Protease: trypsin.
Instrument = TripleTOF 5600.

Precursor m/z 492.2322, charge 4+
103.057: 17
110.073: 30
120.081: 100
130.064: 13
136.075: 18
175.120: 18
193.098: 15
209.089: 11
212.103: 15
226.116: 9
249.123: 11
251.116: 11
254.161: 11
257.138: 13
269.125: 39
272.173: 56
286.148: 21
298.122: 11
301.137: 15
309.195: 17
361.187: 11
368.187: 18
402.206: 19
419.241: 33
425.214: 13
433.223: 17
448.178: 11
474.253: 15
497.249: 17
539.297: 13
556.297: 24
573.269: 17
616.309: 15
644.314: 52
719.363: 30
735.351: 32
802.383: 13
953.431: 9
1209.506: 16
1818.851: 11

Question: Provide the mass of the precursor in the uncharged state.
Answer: The expression (m/z − 1.00728) × 4 evaluates to 1964.900 Da.

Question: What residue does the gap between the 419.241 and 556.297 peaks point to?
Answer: Difference 137.056, in line with histidine (H) (residue mass 137.059).

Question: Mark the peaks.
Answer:
110.073	Imm-H
120.081	Imm-F
136.075	Imm-Y
175.120	y1
212.103	internal-PN
249.123	a2
254.161	y2-H2O
272.173	y2
402.206	y3-NH3
419.241	y3
433.223	b3
497.249	internal-ERPN
556.297	y4
644.314	b5
719.363	y5
1209.506	y10
1818.851	y15

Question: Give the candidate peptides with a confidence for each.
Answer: FERPNLGGNDM[Oxidation]YHFPR (0.99)

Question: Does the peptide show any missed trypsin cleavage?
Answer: Count: 0.